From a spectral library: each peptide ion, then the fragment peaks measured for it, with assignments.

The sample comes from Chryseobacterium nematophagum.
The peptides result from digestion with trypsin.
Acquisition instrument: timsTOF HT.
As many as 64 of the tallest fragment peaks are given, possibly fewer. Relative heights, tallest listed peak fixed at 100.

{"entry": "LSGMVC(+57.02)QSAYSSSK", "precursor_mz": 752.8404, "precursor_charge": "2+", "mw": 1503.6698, "masses": [240.14, 258.14, 265.12, 313.18, 313.19, 361.19, 373.70, 375.17, 376.13, 408.21, 408.22, 460.27, 488.25, 500.70, 509.22, 553.32, 571.28, 591.29, 622.78, 635.30, 642.30, 648.28, 669.25, 695.81, 714.87, 729.32, 729.34, 733.35, 734.30, 744.32, 744.83, 744.89, 745.38, 776.35, 796.30, 798.29, 823.07, 839.38, 857.38, 857.40, 858.41, 909.39, 943.41, 1001.41, 1011.43, 1017.39, 1017.43, 1019.43, 1116.48, 1116.50, 1167.54, 1244.57, 1247.54, 1304.56, 1304.58, 1391.60, 1406.69, 1407.62, 1485.67, 1486.73, 1487.69, 1504.72, 1506.67, 1507.79], "heights": [2, 3, 2, 3, 3, 5, 2, 6, 3, 8, 2, 2, 5, 2, 4, 2, 4, 2, 4, 2, 5, 3, 2, 3, 2, 3, 13, 3, 2, 3, 5, 2, 7, 2, 2, 2, 2, 2, 4, 9, 2, 4, 2, 2, 2, 2, 31, 2, 11, 24, 2, 3, 4, 4, 10, 7, 4, 2, 5, 4, 4, 100, 10, 6], "label": ["b3-H2O", "b3", "", "", "", "", "", "internal SGMV", "internal C(+57.02)QS", "y4", "", "", "b5", "y9-NH3++", "y9++", "", "y5", "", "", "", "y6", "b6", "", "", "", "", "y7", "", "", "p-NH3++", "", "", "", "b7", "", "", "", "y8-H2O", "", "y8", "", "", "", "", "", "", "y9", "", "", "y10", "", "", "y11", "y12", "", "y13", "", "", "", "", "", "", "", ""]}
Reliability: 99%

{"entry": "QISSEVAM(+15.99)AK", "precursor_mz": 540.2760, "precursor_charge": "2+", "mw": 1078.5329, "masses": [225.12, 270.15, 301.18, 301.19, 309.11, 312.16, 348.21, 365.19, 370.19, 381.18, 383.19, 387.18, 388.20, 403.18, 405.17, 422.21, 422.71, 436.22, 437.22, 471.29, 474.22, 493.26, 496.73, 509.23, 510.22, 518.27, 521.25, 522.26, 527.25, 528.23, 531.27, 531.28, 535.29, 545.24, 558.83, 583.33, 600.33, 600.35, 621.25, 626.32, 646.32, 647.29, 664.32, 664.33, 677.36, 679.33, 687.36, 697.35, 702.32, 733.34, 747.37, 751.37, 767.36, 774.37, 774.40, 781.39, 784.39, 838.37, 838.40, 838.42, 851.43, 951.48, 997.54, 1019.53], "heights": [6, 8, 8, 8, 6, 7, 6, 9, 7, 7, 6, 7, 10, 7, 6, 7, 8, 43, 6, 7, 7, 16, 11, 6, 6, 6, 6, 7, 17, 6, 32, 24, 51, 7, 7, 8, 14, 7, 7, 18, 10, 7, 6, 44, 6, 6, 32, 26, 8, 8, 7, 56, 6, 14, 82, 8, 7, 11, 100, 9, 11, 12, 53, 6], "label": ["b2-NH3", "", "", "a3", "", "b3-NH3", "", "y3", "", "", "", "", "", "", "", "", "", "y4", "", "", "", "", "", "", "", "y5-NH3", "", "", "b5-H2O", "b5-NH3", "p-H2O++", "", "y5", "", "", "", "y6-CH4SO", "", "", "b6-H2O", "y6-H2O", "", "", "y6", "", "", "", "b7-H2O", "", "", "", "y7", "", "", "y8-CH4SO", "", "", "", "y8", "", "", "y9", "", ""]}
Reliability: 99%

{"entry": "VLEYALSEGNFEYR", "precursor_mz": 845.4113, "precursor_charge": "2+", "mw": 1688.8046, "masses": [338.18, 406.20, 430.31, 467.23, 477.24, 505.27, 542.38, 576.31, 614.29, 634.28, 672.32, 687.32, 689.38, 689.39, 710.34, 735.34, 753.36, 776.42, 785.35, 785.36, 792.38, 823.39, 830.46, 847.43, 847.45, 848.42, 914.41, 935.45, 1001.43, 1018.51, 1048.54, 1067.51, 1114.52, 1142.57, 1185.54, 1185.56, 1186.55, 1186.58, 1211.59, 1220.57, 1298.63, 1348.63, 1353.65, 1384.67, 1390.66, 1418.67, 1444.69, 1471.71, 1477.67, 1487.72, 1505.67, 1505.68, 1574.67, 1623.86, 1646.76, 1646.77, 1663.77, 1671.80, 1674.75, 1688.53, 1688.85, 1689.81, 1691.00, 1691.76], "heights": [3, 3, 4, 3, 9, 3, 4, 8, 6, 4, 3, 4, 4, 4, 3, 5, 3, 3, 9, 9, 5, 4, 8, 23, 10, 4, 12, 5, 32, 4, 6, 3, 15, 4, 7, 4, 7, 5, 5, 4, 3, 5, 5, 3, 3, 5, 5, 4, 5, 3, 7, 4, 3, 5, 3, 3, 4, 17, 14, 7, 49, 64, 3, 100], "label": ["y2", "", "", "y3", "", "b4", "", "b5", "y4", "", "", "", "", "b6", "y5-H2O", "", "", "b7", "", "y6", "", "", "", "", "", "", "y7", "", "y8", "", "", "", "y9", "", "", "y10", "", "", "", "", "", "y11", "", "", "", "", "", "", "y12", "", "", "", "", "", "", "", "", "", "", "", "", "p", "", ""]}
Reliability: 99%